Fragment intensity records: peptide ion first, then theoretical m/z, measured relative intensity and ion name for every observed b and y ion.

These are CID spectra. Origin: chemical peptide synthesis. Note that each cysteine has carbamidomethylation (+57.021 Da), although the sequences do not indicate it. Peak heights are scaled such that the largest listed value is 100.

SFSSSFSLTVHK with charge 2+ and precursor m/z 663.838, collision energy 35
235.108:11 [b2] 284.172:23 [y2] 322.140:10 [b3] 383.240:10 [y3] 409.172:2 [b4] 416.240:4 [y7++]
484.288:43 [y4] 496.204:7 [b5] 503.272:14 [y9++] 546.788:100 [y10++] 590.785:11 [b11++] 597.372:23 [y5]
620.322:40 [y11++] 643.272:4 [b6] 684.404:62 [y6] 730.304:6 [b7] 831.472:53 [y7] 843.388:8 [b8]
918.504:43 [y8] 944.436:7 [b9] 1005.536:52 [y9] 1043.504:10 [b10] 1092.568:77 [y10] 1180.563:32 [b11]
1239.637:2 [y11]

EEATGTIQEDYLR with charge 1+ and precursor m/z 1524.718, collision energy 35
431.177:1 [b4] 451.266:30 [y3] 566.293:18 [y4] 589.246:1 [b6] 695.336:3 [y5] 702.330:1 [b7]
823.394:3 [y6] 830.389:1 [b8] 936.479:6 [y7] 959.432:1 [b9] 1037.526:4 [y8] 1074.459:2 [b10]
1094.548:11 [y9] 1195.595:8 [y10] 1237.522:1 [b11] 1266.632:100 [y11] 1395.675:48 [y12]

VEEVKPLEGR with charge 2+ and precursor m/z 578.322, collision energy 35
175.119:1 [y1] 229.118:20 [b2] 232.140:16 [y2] 286.164:1 [y5++] 293.166:1 [b5++] 341.692:1 [b6++]
350.211:3 [y6++] 358.161:30 [b3] 361.183:2 [y3] 398.234:1 [b7++] 399.745:4 [y7++] 457.229:13 [b4]
462.755:1 [b8++] 464.267:20 [y8++] 474.267:2 [y4] 491.266:1 [b9++] 528.788:15 [y9++] 571.320:100 [y5]
585.324:1 [b5] 682.377:3 [b6] 699.415:39 [y6] 795.461:1 [b7] 798.483:22 [y7] 924.504:14 [b8]
927.526:14 [y8] 981.525:1 [b9] 1056.568:1 [y9]

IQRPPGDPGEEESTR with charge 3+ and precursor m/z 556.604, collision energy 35
175.119:1 [y1] 242.150:7 [b2] 246.624:1 [y4++] 248.156:1 [b4++] 276.167:2 [y2] 296.682:1 [b5++]
311.146:1 [y5++] 325.193:1 [b6++] 363.199:8 [y3] 375.667:1 [y6++] 382.706:24 [b7++] 398.251:10 [b3]
404.178:1 [y7++] 431.233:3 [b8++] 452.704:100 [y8++] 459.743:9 [b9++] 492.241:10 [y4] 495.304:1 [b4]
510.217:6 [y9++] 524.265:30 [b10++] 538.728:12 [y10++] 587.255:1 [y11++] 588.786:9 [b11++] 592.357:1 [b5]
621.284:21 [y5] 635.781:19 [y12++] 649.378:3 [b6] 653.307:7 [b12++] 696.823:2 [b13++] 713.831:62 [y13++]
747.347:4 [b14++] 750.326:7 [y6] 764.405:51 [b7] 777.861:18 [y14++] 807.348:7 [y7] 861.458:1 [b8]
904.401:20 [y8] 918.479:2 [b9] 1019.428:1 [y9] 1047.522:2 [b10] 1076.449:1 [y10] 1173.502:1 [y11]

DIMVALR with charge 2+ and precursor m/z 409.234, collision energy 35
175.119:3 [y1] 229.118:38 [b2] 288.203:5 [y2] 295.178:9 [y5++] 351.720:1 [y6++] 359.240:21 [y3]
360.159:21 [b3] 458.309:28 [y4] 459.227:22 [b4] 530.264:4 [b5] 589.349:100 [y5] 643.348:2 [b6]
702.433:1 [y6]